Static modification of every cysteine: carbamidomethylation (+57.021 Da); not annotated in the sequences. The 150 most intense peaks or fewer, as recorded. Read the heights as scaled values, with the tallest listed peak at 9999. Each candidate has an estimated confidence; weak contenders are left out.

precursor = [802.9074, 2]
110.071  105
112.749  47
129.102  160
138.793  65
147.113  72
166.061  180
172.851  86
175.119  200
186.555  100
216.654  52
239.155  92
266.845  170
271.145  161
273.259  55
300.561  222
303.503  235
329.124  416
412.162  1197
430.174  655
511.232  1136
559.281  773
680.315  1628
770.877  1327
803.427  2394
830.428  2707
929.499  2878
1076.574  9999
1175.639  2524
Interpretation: (fo)-HYTVFVASIPESAR
Reliability: 90%
Modified residues: formylation on the N-terminus; Molecular formula: C73H109N19O22; Theoretical neutral mass: 1603.7995 Da; Share of listed intensity explained: 77%; Cleavages seen: 8 of 13; Protein match: Nudix hydrolase domain-containing protein (CHLRE_12g551800v5, A0A2K3D649); Residues: 89-102; Measured neutral mass: 1603.800 Da; Residues the ladder does not order: A7-I9, P10-A13
Peak assignments:
y(1) +R 175.119
y(5) 559.281
y(8) +ASI 830.428
y(9) +V 929.499
y(10) +F 1076.574
y(11) +V 1175.639
b(1) +(fo)-H 166.061
b(2) +Y 329.124
b(3) +T 430.174
b(3)-H2O 412.162
b(4)-H2O 511.232
imm(H) 110.071

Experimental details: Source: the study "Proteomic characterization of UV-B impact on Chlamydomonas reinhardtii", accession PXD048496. Sample origin: Chlamydomonas reinhardtii. Recorded for this sample: material: cells, membrane-enriched pellet; treatment: control (UV-B blocked); time: 16 h; medium: High Salt Medium. Digestion enzyme: trypsin. Tandem mass spectra were obtained on Q Exactive HF.